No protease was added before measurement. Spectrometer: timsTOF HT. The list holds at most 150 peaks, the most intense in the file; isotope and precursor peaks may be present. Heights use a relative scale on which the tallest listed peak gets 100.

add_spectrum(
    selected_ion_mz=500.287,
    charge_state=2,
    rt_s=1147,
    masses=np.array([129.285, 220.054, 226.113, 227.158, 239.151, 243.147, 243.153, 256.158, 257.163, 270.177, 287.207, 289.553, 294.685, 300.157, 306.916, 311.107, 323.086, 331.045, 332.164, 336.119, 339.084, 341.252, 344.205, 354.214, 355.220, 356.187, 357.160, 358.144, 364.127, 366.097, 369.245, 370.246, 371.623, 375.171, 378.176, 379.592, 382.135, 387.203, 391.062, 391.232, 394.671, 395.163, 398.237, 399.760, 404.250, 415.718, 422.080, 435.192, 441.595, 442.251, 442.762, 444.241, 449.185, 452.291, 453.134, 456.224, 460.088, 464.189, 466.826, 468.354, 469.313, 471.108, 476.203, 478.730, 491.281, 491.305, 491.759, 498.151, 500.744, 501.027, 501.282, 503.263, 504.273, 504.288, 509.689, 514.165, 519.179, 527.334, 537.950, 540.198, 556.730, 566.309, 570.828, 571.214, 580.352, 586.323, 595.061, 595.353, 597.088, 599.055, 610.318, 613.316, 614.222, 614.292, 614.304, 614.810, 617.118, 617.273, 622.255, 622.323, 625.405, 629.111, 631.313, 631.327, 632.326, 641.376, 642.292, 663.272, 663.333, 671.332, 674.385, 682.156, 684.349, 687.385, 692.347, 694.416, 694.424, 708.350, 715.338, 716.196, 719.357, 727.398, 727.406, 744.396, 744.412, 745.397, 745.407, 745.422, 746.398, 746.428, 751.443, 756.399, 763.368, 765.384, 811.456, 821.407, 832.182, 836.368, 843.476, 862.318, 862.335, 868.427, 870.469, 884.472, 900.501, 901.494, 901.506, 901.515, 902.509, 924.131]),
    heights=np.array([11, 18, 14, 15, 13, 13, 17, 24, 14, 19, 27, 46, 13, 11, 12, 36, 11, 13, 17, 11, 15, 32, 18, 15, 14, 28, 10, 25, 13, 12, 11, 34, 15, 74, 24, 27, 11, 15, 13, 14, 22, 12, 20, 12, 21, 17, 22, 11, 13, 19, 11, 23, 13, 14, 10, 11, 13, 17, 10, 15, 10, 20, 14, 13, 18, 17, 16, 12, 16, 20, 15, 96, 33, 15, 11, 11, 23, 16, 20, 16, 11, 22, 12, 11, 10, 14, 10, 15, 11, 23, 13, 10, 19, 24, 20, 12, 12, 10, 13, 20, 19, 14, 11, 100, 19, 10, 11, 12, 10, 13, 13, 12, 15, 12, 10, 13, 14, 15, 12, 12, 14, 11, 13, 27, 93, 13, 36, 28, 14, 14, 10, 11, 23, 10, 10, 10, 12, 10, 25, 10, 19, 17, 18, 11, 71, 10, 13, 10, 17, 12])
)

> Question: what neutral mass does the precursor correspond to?
998.559 Da, from (m/z − 1.00728) × 2.

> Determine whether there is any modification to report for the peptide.
No, none to report.

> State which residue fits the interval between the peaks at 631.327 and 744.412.
The two peaks differ by 113.085; this matches leucine or isoleucine (L/I), residue mass 113.084.

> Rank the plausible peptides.
VGVLQKPQM
Assignment confidence: very strong
Not ruled out: nothing close

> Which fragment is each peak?
375.171 = y(3), 503.263 = y(4), 631.327 = y(5), 744.412 = y(6), 843.476 = y(7), 900.501 = y(8), 625.405 = b(6), 357.160 = y(3)-H2O, 358.144 = y(3)-NH3, 614.292 = y(5)-NH3, 491.281 = parent-H2O++, 354.214 = int QKP, 370.246 = int LQK, 469.313 = int VLQK, 632.326 = y(5) M+1, 745.422 = y(6) M+1, 746.428 = y(6) M+2, 901.506 = y(8) M+1

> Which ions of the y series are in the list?
y3, y4, y5, y6, y7 and y8.

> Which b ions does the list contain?
b6.

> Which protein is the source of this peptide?
Circadian-associated transcriptional repressor (Ciart, Q3TQ03), residues 158 to 166.